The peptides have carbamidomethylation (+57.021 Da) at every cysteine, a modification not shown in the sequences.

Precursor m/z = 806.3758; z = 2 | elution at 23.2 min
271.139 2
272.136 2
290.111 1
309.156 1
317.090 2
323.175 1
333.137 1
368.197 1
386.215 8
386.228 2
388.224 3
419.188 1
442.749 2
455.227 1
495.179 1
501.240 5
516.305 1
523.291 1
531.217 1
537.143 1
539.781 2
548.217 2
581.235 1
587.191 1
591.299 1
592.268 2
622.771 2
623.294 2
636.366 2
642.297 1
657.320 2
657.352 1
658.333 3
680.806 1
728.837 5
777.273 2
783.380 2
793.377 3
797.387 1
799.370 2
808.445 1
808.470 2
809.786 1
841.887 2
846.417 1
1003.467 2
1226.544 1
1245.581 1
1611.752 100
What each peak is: 272.136 is y2-NH3; 368.197 is b3; 386.215 is y3; 501.240 is y4; 591.299 is b6-H2O; 592.268 is b6-NH3; 657.320 is y6; 797.387 is precursor-H2O++; 1003.467 is y9; 1226.544 is b12; 1611.752 is precursor
Sequence: K(fo)PNPGSSCVGVDPNR
ID confidence: very low
Other contenders: KPNPGS(fo)SCVGVDPNR - very low
Positional isomers that this scan does not fully resolve.
Precursor neutral mass: 1610.737 Da

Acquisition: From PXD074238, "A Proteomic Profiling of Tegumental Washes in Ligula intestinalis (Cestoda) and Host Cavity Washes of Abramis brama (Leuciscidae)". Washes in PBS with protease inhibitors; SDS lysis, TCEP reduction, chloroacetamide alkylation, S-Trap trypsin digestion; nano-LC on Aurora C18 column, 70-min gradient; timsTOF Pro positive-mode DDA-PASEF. Conditions of this sample: extract: PBS wash with protease inhibitors. The protein sample was treated with trypsin for digestion. Run on timsTOF Pro.